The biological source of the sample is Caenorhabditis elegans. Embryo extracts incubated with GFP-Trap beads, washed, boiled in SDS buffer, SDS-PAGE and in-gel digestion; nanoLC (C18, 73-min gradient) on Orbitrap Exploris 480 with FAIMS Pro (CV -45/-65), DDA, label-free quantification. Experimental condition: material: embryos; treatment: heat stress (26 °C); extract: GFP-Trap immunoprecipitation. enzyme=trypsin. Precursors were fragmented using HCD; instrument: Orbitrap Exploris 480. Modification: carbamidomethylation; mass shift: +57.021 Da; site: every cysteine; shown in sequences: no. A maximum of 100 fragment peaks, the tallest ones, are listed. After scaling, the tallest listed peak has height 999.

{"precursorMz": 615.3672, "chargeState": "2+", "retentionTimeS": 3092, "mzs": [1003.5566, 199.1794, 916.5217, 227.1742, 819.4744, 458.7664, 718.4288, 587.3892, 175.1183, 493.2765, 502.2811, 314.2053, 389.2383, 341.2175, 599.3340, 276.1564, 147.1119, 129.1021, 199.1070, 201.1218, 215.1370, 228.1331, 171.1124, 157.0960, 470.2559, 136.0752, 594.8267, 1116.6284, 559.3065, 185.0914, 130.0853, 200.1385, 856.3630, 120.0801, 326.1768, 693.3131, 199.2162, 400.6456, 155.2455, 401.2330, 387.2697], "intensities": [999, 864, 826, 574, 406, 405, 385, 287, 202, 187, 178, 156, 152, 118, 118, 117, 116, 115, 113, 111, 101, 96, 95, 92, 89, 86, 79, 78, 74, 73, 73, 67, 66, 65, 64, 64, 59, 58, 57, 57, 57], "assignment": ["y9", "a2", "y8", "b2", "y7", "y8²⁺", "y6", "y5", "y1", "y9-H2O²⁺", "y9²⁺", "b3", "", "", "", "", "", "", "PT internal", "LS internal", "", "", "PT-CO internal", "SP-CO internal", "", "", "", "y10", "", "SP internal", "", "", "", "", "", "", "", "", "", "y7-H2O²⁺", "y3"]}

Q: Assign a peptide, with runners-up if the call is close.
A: LLSPTMSLIVR, 99%

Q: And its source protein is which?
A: Protein HGH1 homolog (CELE_Y54H5A.2, Q9BL64), residues 14 to 24.

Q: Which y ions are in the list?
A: y1, y3, y5, y6, y7, y8, y9 and y10.